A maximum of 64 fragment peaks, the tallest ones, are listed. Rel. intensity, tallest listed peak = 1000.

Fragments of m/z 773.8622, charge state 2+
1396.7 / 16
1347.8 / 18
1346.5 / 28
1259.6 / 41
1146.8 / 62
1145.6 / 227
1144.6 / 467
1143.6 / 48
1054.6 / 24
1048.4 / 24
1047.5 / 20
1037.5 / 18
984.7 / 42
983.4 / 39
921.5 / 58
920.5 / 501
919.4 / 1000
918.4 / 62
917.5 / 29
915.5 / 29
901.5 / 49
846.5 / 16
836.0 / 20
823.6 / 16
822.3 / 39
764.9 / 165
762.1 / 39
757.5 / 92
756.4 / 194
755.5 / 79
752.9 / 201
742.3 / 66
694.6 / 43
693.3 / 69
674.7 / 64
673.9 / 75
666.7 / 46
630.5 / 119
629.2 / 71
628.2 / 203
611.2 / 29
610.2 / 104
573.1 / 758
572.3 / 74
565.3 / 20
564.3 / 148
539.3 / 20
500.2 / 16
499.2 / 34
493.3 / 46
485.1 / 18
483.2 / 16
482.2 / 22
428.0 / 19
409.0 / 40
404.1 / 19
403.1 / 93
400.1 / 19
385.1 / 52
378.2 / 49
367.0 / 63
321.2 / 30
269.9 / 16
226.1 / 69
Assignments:
321.2  y_3+ +GLK(+4)
378.2  y_4+ +G
493.3  y_5+ +D
564.3  y_6+ +A
693.3  y_7+ +E
822.3  y_8+ +E
919.4  y_9+ +P
1047.5  y_10+ +Q
1144.6  y_11+ +P
573.1  y_11++
1259.6  y_12+ +D
630.5  y_12++
1346.5  y_13+ +S
673.9  y_13++
403.1  b_4+
628.2  b_6+ +PQ
983.4  b_9+ +PEE
901.5  y_9-H2O+
385.1  b_4-H2O+
482.2  b_5-H2O+
610.2  b_6-H2O+
764.9  parent-H2O++
404.1  b_4+ M+1
565.3  y_6+ M+1
629.2  b_6+ M+1
920.5  y_9+ M+1
1145.6  y_11+ M+1
Match: EASDPQPEEADGGLK(+4), probability 99%
Modified residues: a SILAC label on K15
Calculated mass: 1545.7097 Da
Precursor error: +0.1 ppm
Source protein: F-actin-capping protein subunit alpha-1 (CAPZA1, P52907)
Residues: 104-118
Taxon: Homo sapiens

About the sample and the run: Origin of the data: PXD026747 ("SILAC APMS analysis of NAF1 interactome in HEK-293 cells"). Sampled organism(s): Homo sapiens. Proteins were proteolysed with trypsin. Note that the instrument was LTQ Orbitrap Elite. Expect fragment mass errors of up to 0.5 m/z.